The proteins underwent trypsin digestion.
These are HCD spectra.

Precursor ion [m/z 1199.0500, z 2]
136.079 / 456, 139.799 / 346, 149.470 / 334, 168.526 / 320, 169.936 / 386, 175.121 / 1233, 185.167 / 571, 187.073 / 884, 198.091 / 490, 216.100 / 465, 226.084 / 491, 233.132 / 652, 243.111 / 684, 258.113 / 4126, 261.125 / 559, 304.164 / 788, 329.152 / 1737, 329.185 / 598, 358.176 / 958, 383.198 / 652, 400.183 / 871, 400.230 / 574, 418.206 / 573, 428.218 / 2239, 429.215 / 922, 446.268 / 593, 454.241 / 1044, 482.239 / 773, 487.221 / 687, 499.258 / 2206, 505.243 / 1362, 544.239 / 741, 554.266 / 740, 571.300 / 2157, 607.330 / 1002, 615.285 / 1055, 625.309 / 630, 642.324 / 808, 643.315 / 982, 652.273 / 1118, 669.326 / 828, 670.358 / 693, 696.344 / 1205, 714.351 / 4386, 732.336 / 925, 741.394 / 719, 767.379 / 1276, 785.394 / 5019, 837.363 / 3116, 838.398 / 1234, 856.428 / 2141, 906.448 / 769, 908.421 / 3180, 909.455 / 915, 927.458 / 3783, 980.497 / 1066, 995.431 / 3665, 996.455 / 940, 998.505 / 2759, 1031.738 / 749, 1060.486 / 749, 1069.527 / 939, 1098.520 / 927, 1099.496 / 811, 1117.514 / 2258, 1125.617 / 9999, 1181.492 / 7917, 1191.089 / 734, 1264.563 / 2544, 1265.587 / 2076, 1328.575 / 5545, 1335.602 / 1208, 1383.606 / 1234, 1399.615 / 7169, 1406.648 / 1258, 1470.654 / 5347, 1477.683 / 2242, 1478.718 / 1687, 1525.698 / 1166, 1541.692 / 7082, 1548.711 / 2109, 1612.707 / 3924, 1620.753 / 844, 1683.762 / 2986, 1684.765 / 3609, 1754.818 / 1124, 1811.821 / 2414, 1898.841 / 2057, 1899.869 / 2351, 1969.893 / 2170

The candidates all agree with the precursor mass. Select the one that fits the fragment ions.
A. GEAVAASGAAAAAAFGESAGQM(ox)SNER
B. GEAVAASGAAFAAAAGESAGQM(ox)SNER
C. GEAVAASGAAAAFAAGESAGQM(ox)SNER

The answer is GEAVAASGAAAAAAFGESAGQM(ox)SNER, option A. b and y ions that find a matching peak: 28 for A, 20 for B and 24 for C.

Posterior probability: 98%
Peak assignments: {"175.121": "y1 +R", "304.164": "y2 +E", "418.206": "y3 +N", "505.243": "y4 +S", "652.273": "y5 +M(ox)", "837.363": "y7 +GQ", "995.431": "y9 +SA", "1181.492": "y11 +GE", "1328.575": "y12 +F", "1399.615": "y13 +A", "1470.654": "y14 +A", "1541.692": "y15 +A", "1612.707": "y16 +A", "1683.762": "y17 +A", "1754.818": "y18 +A", "1811.821": "y19 +G", "1898.841": "y20 +S", "1969.893": "y21 +A", "187.073": "b2 +GE", "258.113": "b3 +A", "428.218": "b5 +VA", "499.258": "b6 +A", "643.315": "b8 +SG", "714.351": "b9 +A", "785.394": "b10 +A", "856.428": "b11 +A", "927.458": "b12 +A", "998.505": "b13 +A", "1069.527": "b14 +A", "1060.486": "y10-CH4SO", "1335.602": "y13-CH4SO", "1406.648": "y14-CH4SO", "1477.683": "y15-CH4SO", "625.309": "b8-H2O", "696.344": "b9-H2O", "767.379": "b10-H2O", "909.455": "b12-H2O", "980.497": "b13-H2O", "198.091": "int(ASG-H2O)", "216.100": "int(ASG)", "329.185": "int(VAAS)", "1684.765": "y17 isotope"}